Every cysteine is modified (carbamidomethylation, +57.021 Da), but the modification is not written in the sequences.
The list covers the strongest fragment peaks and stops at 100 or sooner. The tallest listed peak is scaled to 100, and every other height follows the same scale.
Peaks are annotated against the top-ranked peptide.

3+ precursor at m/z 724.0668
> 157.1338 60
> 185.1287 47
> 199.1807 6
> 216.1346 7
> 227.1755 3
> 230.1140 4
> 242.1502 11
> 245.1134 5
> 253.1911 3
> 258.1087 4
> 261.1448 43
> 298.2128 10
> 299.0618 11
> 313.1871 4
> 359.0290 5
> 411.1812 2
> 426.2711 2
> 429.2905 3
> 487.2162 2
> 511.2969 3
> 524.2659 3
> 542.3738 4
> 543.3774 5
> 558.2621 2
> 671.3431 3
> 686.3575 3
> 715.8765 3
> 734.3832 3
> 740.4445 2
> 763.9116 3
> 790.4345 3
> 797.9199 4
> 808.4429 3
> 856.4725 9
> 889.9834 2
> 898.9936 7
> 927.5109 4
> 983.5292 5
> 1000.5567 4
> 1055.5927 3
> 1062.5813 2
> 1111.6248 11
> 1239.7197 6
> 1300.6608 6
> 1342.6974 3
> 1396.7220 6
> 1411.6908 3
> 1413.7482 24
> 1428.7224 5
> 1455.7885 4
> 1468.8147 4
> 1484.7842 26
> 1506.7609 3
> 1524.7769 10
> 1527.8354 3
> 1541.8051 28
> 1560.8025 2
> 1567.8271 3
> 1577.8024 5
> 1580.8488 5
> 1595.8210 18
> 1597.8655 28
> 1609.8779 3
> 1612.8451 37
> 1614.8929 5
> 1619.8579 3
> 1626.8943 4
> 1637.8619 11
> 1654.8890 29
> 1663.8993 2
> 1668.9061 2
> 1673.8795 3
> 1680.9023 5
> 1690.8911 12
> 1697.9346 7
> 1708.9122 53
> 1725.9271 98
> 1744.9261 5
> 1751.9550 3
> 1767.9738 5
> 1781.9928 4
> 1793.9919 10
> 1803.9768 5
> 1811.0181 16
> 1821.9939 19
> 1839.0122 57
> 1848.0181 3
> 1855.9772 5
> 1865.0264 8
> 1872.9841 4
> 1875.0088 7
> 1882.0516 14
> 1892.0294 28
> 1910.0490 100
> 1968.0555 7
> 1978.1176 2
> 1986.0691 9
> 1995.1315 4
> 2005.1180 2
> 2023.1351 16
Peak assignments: {"261.1448": "y2", "715.8765": "y12^2", "1673.8795": "y14", "1744.9261": "y15", "1872.9841": "y16", "1986.0691": "y17", "185.1287": "b2", "298.2128": "b3", "426.2711": "b4", "740.4445": "b7", "983.5292": "b9", "1111.6248": "b10", "1239.7197": "b11", "1468.8147": "b13", "1597.8655": "b14", "1725.9271": "b15", "1839.0122": "b16", "1910.0490": "b17", "2023.1351": "b18", "1968.0555": "y17-H2O", "1580.8488": "b14-NH3", "790.4345": "b14-H2O^2", "1708.9122": "b15-NH3", "1821.9939": "b16-NH3", "1892.0294": "b17-H2O", "2005.1180": "b18-H2O", "157.1338": "a2", "1697.9346": "a15", "1811.0181": "a16", "1882.0516": "a17", "1995.1315": "a18", "199.1807": "int(LL-CO)", "227.1755": "int(LL)", "230.1140": "int(TQ)", "242.1502": "int(LQ)", "258.1087": "int(QE)", "313.1871": "int(LQA)", "487.2162": "int(TQEQ)"}
Putative peptide: ALLQASRDQKKTQEQLALE (99%)
Precursor mass error: +1.5 ppm; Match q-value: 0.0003; Species: Homo sapiens; Residues the ladder does not order: A1-L2, S6-R7, D8-Q9, T12-Q13

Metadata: This one is from Homo sapiens. The sample: strain: HEK 293T cells (expression host); material: purified recombinant Sgk3 protein; extract: GluC digest. The digestion used Glu-C. Tandem mass spectra were obtained on Q Exactive. Note that fragments of known charge are reported as if singly charged.